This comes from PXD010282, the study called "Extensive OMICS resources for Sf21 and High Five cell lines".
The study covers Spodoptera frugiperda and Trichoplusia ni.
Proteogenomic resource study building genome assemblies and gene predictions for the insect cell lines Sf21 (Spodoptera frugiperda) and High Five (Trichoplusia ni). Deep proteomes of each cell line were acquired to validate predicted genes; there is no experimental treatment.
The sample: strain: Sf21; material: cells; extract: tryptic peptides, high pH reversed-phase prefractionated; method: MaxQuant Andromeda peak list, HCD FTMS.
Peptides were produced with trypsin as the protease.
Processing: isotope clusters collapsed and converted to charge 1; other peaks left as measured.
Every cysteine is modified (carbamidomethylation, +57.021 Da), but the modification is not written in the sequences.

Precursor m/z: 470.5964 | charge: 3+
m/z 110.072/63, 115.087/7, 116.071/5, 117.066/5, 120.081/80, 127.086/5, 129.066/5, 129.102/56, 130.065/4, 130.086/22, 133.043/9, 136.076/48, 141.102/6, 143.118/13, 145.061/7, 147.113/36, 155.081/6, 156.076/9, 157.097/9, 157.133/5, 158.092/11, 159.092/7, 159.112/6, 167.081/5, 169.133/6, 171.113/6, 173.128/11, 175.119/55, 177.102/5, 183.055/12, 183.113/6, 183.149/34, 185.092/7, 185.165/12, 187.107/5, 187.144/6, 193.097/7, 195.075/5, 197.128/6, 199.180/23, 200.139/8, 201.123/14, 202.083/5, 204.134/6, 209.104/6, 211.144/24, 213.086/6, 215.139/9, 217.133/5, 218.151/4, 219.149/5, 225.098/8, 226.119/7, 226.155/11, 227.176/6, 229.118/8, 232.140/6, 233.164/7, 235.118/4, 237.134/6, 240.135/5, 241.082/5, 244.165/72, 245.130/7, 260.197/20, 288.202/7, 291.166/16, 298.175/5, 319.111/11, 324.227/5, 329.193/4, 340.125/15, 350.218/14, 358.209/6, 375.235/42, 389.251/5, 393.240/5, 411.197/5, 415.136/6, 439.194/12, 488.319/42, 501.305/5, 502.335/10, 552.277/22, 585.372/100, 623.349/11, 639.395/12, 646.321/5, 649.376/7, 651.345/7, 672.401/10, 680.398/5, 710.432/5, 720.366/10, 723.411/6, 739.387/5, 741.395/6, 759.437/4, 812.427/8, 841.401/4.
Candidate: IVHSDVSSPLSLR (high)
Modified residues: none; Theoretical neutral mass: 1408.7674 Da; Precursor error: -0.0 ppm; Backbone bonds with an ion: 9 of 12; Precursor neutral mass: 1408.767 Da; Residues whose order the peaks leave open: I1-H3, S4-D5
Interpreted peaks:
585.372 y5
110.072 imm H
175.119 y1
375.235 y3
488.319 y4
552.277 b5
340.125 internal HSD
350.218 b3
185.165 a2
439.194 internal VHSD
158.092 y1-NH3
623.349 a6
720.366 b7-H2O
672.401 y6
288.202 y2
651.345 b6
358.209 y3-NH3
298.175 internal SPL
759.437 y7